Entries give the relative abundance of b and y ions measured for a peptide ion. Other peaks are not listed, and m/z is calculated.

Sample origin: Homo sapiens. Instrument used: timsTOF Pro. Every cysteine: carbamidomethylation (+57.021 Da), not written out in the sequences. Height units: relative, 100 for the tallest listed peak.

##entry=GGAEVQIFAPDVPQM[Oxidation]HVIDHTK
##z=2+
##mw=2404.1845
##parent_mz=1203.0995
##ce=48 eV
# Ion m/z|Abund|Annotation
542.257|50|b6
655.341|70|b7
802.409|59|b8
873.446|100|b9
996.493|23|y8
1085.526|29|b11
1184.595|46|b12
1221.604|55|y10
1532.753|45|y13
1603.790|63|y14
$$$$

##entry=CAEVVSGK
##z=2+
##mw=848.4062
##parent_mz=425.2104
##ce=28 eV
# Ion m/z|Abund|Annotation
291.166|22|y3
361.118|35|b3
390.235|100|y4
460.186|33|b4
489.303|69|y5
618.346|66|y6
689.383|39|y7
$$$$

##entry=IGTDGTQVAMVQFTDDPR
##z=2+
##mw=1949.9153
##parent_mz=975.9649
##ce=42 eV
# Ion m/z|Abund|Annotation
272.160|100|b3
272.172|24|y2
387.187|26|b4
387.199|18|y3
502.226|57|y4
545.257|25|b6
603.273|39|y5
673.315|17|b7
750.342|20|y6
772.384|21|b8
843.421|53|b9
878.400|58|y7
974.461|29|b10
977.469|64|y8
1073.530|30|b11
1108.509|36|y9
1179.546|42|y10
1201.588|31|b12
1278.615|9|y11
1406.673|3|y12
1564.731|40|b15
$$$$